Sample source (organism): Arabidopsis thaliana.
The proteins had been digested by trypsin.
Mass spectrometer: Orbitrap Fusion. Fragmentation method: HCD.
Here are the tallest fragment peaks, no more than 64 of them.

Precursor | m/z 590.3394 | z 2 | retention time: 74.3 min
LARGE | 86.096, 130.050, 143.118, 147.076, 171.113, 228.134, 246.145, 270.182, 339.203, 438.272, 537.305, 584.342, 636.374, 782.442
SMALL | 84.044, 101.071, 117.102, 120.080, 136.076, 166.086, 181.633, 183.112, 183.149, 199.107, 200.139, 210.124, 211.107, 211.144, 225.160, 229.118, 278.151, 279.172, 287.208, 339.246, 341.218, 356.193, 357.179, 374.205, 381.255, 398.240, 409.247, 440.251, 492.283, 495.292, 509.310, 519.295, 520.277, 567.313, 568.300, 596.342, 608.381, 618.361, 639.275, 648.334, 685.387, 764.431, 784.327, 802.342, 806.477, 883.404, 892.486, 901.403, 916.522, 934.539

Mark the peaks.
84.044,immonium Q-NH3
86.096,immonium L/I
101.071,immonium Q
130.050,y1-NH3
143.118,a2
147.076,y1
171.113,b2
183.149,internal-PI-CO
199.107,internal-PT
211.144,internal-PI
228.134,y2-H2O
229.118,y2-NH3
246.145,y2
270.182,b3
339.203,internal-PIQ
341.218,internal-IVQ
356.193,y3-H2O
357.179,y3-NH3
374.205,y3
398.240,b4
409.247,internal-PTPI
438.272,internal-IVQP
440.251,internal-TPIQ
495.292,b5
537.305,internal-PTPIQ
567.313,y5-NH3
584.342,y5
596.342,b6
636.374,internal-PTPIQV
685.387,y6
764.431,y7-H2O
782.442,y7
806.477,b8
892.486,y8-H2O
916.522,b9-H2O
934.539,b9

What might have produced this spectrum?
GIVQPTPIQVQ [0.99]

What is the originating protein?
DEAD-box ATP-dependent RNA helicase 35 (RH35, Q9LU46), residues 165 to 175.

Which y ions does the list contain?
y1, y2, y3, y5, y6 and y7.

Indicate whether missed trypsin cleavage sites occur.
Zero.

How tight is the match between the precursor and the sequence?
The calculated m/z comes out at 590.3402, for an error of -1.4 ppm.